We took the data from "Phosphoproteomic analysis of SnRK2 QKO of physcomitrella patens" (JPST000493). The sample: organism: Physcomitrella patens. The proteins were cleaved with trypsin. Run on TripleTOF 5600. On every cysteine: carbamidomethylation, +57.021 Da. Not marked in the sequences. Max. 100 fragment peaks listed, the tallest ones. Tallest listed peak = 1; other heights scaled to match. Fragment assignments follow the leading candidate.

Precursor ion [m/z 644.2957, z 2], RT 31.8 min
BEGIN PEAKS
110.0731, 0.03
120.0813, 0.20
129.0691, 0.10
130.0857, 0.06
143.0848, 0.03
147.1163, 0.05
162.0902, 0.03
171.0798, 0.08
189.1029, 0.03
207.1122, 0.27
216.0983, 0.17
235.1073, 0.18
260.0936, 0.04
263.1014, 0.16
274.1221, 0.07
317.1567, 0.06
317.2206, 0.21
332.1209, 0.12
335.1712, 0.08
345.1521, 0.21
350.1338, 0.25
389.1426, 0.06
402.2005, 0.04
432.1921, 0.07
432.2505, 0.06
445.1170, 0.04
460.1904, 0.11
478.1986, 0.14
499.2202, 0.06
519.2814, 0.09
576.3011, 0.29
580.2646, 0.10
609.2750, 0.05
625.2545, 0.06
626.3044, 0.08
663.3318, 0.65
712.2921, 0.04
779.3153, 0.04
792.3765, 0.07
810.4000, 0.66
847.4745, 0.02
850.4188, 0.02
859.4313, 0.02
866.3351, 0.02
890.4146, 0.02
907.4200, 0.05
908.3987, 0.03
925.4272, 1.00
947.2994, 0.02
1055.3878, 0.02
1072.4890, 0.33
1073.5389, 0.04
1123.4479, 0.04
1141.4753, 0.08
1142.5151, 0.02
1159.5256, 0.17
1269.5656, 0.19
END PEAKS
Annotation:
317.2206 → y3
432.2505 → y4
519.2814 → y5
576.3011 → y6
663.3318 → y7
810.4000 → y8
925.4272 → y9
1072.4890 → y10
1159.5256 → y11
580.2646 → y11++
216.0983 → b3
478.1986 → b5
625.2545 → b6
712.2921 → b7
1141.4753 → b12
130.0857 → y1-NH3
792.3765 → y8-H2O
907.4200 → y9-H2O
908.3987 → y9-NH3
1142.5151 → y11-NH3
345.1521 → b4-H2O
460.1904 → b5-H2O
1123.4479 → b12-H2O
207.1122 → int. SF-CO
235.1073 → int. SF
263.1014 → int. FD
350.1338 → int. SFD
120.0813 → immonium F
ID: GASFDFSGSDGLK (confidence 0.99)
PTMs: none | Elemental formula: C56H82N14O21 | Calculated mass: 1286.5779 Da | Share of listed intensity explained: 79% | Bond coverage: 10 of 12 | Residues whose order the peaks leave open: G1-A2, G11-L12